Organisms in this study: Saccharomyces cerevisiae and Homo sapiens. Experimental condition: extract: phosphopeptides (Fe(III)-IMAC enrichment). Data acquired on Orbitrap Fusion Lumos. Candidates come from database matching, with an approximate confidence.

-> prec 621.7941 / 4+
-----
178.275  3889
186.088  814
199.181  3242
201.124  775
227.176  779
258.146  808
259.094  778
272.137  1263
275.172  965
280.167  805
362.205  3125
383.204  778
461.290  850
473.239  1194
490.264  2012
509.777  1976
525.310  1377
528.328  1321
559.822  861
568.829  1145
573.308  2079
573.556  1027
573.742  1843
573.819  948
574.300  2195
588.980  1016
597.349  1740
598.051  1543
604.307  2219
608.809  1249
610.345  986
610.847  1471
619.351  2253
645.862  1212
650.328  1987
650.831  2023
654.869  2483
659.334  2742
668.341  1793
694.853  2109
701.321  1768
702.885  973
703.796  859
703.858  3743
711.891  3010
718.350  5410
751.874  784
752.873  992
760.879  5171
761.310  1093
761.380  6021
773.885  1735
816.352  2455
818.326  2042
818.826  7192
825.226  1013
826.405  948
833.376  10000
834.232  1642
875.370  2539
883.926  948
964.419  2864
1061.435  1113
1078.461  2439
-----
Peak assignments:
* 275.17 = y2 +QK
* 362.21 = y3 +S
* 490.26 = y4 +Q
* 604.31 = y5 +N
* 718.35 = y6 +N
* 833.38 = y7 +D
* 964.42 = y8 +M
* 1078.46 = y9 +N
* 272.14 = b2 +RD
* 528.33 = b4 +KK
* 509.78 = b8(2+)
* 574.30 = b9(2+) +E
* 383.20 = b9(3+)
* 668.34 = b11(2+) +ST
* 703.86 = b12(2+) +A
* 760.88 = b13(2+) +N
* 826.41 = b14(2+) +M
* 258.15 = y2-17
* 473.24 = y4-17
* 701.32 = y6-17
* 816.35 = y7-17
* 1061.44 = y9-17
* 597.35 = b5-98
* 525.31 = b9-98(2+)
* 568.83 = b10-98(2+)
* 608.81 = b10-18(2+)
* 619.35 = b11-98(2+)
* 659.33 = b11-18(2+)
* 654.87 = b12-98(2+)
* 694.85 = b12-18(2+)
* 711.89 = b13-98(2+)
* 751.87 = b13-18(2+)
* 186.09 = int AN
* 199.18 = int LI-28
* 227.18 = int LI
* 761.38 = b13(2+) M+1
Sequence: RDKKS(+79.97)PLIESTANMDNNQSQK
Conf.: 0.99
Other candidates: -
Formula: C97H167N32O40PS | Calculated monoisotopic mass: 2483.1476 Da | Share of listed intensity explained: 65%